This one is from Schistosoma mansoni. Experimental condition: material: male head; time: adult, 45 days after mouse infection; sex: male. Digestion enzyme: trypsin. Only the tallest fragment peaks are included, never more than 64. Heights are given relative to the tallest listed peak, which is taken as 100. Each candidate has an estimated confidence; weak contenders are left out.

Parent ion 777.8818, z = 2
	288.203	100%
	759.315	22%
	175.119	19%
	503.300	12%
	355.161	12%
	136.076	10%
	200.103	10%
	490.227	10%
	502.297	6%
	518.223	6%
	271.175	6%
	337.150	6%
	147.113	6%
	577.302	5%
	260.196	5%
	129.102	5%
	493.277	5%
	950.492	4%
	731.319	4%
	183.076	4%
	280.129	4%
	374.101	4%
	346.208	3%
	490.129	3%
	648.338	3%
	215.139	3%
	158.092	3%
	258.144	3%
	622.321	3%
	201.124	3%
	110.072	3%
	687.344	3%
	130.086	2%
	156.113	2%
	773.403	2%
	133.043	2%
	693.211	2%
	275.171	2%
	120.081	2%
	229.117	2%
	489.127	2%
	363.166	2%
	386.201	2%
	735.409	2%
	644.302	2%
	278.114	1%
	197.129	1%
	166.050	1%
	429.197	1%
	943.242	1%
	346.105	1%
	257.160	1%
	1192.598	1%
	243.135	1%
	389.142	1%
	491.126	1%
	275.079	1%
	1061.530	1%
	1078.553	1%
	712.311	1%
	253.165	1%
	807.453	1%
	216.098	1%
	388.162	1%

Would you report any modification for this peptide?
No, nothing to report.

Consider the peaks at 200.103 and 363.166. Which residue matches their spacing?
With a residue mass of 163.063, tyrosine (Y) matches the gap of 163.063.

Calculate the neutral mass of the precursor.
1553.749 Da = 2 × (m/z − 1.00728).

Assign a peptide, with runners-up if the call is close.
1. AQYNQSQLEFAQK: confident

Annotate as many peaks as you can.
immonium Y: 136.076
b2: 200.103
y1: 147.113
y1-H2O: 129.102
y4: 493.277
y8: 950.492
b2-NH3: 183.076
y3: 346.208
y2-NH3: 258.144
y5: 622.321
y1-NH3: 130.086
y2: 275.171
immonium F: 120.081
b3: 363.166
y6: 735.409
y2-H2O: 257.160
y10: 1192.598
y9-NH3: 1061.530
y9: 1078.553

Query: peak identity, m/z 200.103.
Ion: b2. m/z: 200.103. Corresponds to the first 2 residues (AQ), charge 1+.